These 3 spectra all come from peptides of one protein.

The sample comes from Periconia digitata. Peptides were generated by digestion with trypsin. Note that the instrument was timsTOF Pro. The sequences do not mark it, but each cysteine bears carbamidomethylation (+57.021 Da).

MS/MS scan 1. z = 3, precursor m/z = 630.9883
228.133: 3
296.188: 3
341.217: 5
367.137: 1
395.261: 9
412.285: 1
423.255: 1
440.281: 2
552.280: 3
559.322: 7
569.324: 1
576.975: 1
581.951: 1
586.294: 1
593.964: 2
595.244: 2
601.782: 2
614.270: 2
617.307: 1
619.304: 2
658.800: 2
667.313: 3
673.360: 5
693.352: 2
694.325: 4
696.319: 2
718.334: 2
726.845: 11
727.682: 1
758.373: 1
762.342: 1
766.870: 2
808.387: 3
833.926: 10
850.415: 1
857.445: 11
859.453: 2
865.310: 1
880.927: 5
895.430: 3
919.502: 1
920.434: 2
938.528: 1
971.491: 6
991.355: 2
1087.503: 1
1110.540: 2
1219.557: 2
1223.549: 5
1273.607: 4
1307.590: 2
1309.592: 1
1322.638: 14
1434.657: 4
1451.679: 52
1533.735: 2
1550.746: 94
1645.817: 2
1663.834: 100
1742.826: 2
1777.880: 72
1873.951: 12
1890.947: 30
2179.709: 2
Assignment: INIVEVDHNPSNPAFPK (prob. 99%)
Identified fragments:
228.133 b2
341.217 b3
423.255 b4-NH3
440.281 b4
559.322 y5
569.324 b5
673.360 y6
766.870 y14-H2O++
857.445 y8
880.927 y16-NH3++
971.491 y9
1322.638 y12
1434.657 y13-NH3
1451.679 y13
1533.735 y14-NH3
1550.746 y14
1645.817 y15-H2O
1663.834 y15
1777.880 y16
1890.947 parent

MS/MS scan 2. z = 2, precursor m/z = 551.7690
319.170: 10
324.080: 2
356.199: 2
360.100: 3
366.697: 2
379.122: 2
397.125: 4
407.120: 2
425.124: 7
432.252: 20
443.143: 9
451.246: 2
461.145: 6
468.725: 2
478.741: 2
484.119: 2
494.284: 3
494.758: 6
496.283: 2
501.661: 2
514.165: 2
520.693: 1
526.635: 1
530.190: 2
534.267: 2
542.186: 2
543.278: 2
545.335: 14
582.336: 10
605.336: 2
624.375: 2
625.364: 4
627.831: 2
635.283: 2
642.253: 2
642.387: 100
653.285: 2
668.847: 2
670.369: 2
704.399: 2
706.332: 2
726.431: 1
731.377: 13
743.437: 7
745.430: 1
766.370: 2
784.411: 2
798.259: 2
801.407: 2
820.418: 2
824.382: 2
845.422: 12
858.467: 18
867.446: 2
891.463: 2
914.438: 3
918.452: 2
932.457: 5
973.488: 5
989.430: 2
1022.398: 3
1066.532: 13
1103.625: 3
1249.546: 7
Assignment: EDDTPILGSR (prob. 99%)
Identified fragments:
319.170 y3
360.100 b3
432.252 y4
443.143 b4-H2O
461.145 b4
545.335 y5
624.375 y6-H2O
625.364 y6-NH3
642.387 y6
743.437 y7
858.467 y8
973.488 y9

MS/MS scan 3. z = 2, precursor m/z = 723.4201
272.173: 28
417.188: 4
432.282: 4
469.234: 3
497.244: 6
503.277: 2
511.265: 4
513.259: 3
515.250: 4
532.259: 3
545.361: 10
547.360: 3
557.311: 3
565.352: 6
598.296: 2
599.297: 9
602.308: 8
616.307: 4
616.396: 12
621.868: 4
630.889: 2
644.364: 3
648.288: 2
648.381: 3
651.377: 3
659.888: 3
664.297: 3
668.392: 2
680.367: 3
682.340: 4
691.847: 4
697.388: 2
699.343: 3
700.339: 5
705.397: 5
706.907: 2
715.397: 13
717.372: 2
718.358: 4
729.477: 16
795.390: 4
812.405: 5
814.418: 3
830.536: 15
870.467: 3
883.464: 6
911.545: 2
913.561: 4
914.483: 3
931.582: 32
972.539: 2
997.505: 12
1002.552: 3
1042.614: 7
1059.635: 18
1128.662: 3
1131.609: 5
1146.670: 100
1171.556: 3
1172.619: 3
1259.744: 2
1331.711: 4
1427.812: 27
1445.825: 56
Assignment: WISQTTLALVSVK (prob. 99%)
Identified fragments:
272.173 a2
432.282 y4
497.244 b4-H2O
545.361 y5
598.296 b5-H2O
616.307 b5
616.396 y6
621.868 y12-NH3++
699.343 b6-H2O
700.339 b6-NH3
729.477 y7
830.536 y8
883.464 b8-H2O
913.561 y9-H2O
931.582 y9
1042.614 y10-NH3
1059.635 y10
1128.662 y11-H2O
1146.670 y11
1259.744 y12
1445.825 parent

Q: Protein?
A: Clathrin heavy chain (PDIGIT_LOCUS14676, A0A9W4XRF2).